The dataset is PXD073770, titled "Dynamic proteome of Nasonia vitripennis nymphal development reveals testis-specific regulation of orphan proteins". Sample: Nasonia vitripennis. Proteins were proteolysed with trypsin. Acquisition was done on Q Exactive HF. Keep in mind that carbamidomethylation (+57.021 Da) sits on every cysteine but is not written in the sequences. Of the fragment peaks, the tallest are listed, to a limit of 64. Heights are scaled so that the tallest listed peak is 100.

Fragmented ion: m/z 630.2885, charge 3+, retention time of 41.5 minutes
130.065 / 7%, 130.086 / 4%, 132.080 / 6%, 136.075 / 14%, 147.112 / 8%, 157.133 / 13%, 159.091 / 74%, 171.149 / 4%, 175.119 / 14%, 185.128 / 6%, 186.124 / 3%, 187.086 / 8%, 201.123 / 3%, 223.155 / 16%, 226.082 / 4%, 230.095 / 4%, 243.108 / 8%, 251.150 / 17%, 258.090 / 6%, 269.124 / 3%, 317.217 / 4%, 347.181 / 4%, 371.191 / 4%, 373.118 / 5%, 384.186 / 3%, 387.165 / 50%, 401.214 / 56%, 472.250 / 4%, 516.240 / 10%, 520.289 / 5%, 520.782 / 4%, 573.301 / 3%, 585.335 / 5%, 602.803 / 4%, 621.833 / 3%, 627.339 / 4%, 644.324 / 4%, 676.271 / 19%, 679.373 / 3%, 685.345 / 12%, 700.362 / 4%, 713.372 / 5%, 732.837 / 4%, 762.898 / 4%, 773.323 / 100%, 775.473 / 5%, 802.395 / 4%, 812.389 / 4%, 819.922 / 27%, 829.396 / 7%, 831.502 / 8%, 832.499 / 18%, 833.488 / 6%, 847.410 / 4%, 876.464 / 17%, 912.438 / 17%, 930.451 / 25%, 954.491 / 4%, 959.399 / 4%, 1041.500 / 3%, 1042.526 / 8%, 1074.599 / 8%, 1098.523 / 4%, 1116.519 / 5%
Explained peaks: 175.119 y1 +R, 401.214 y3 +PE, 516.240 y4 +D, 676.271 y5 +C, 773.323 y6 +P, 387.165 y6++, 959.399 y7 +W, 472.250 b6, 585.335 b7 +I, 700.362 b8 +D, 829.396 b9 +E, 930.451 b10 +T, 1116.519 b11 +W, 384.186 y3-NH3, 269.124 b4-H2O, 912.438 b10-H2O, 1098.523 b11-H2O, 186.124 internal-GK, 230.095 internal-PC-CO, 258.090 internal-PC, 373.118 internal-PCD, 159.091 W immonium
Peptide candidates:
1. AGSAGKIDETWPCDPER | almost certain, 99%
Mods: only the fixed ones
Formula: C79H121N23O29S
Bond coverage: 10 of 16
Protein match: Phosphoenolpyruvate carboxykinase [GTP] (100115526, A0A7M7G288)